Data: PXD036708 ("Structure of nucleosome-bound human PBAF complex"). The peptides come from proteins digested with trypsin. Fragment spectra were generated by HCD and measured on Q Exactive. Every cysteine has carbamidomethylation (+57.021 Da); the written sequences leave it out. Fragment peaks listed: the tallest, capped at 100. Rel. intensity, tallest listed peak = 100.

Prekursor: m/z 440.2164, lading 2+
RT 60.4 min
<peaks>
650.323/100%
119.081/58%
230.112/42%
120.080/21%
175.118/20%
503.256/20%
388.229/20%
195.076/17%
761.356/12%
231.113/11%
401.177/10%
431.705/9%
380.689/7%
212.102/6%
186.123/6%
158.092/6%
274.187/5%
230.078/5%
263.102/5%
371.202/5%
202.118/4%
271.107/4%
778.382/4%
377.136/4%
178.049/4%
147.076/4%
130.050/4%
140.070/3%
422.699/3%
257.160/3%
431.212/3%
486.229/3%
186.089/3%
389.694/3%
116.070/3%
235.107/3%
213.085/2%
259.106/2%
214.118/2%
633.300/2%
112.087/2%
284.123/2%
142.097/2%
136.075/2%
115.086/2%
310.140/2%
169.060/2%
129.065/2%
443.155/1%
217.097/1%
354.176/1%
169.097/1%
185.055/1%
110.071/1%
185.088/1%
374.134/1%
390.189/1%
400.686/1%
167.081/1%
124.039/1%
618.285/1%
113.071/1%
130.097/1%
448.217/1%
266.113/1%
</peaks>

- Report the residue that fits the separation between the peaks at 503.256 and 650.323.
  The match is phenylalanine (F): gap 147.067, residue mass 147.068.

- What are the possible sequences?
  TQFDNVR
P(correct): 0.99

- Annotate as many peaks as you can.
  y1 +R 175.118; y2 +V 274.187; y3 +N 388.229; y4 +D 503.256; y5 +F 650.323; y6 +Q 778.382; y6++ 389.694; b2 +TQ 230.112; y1-NH3 158.092; y2-NH3 257.160; y3-NH3 371.202; y4-NH3 486.229; y5-NH3 633.300; y6-NH3 761.356; y6-H2O++ 380.689; b2-H2O 212.102; b2-NH3 213.085; a2 202.118; precursor-H2O++ 431.212; precursor-NH3++ 431.705; internal NV-CO 186.123; internal NV 214.118; internal DN 230.078; internal FD-CO 235.107; internal FD 263.102; imm R-NH3 112.087; imm F 120.080; b2 isotope 231.113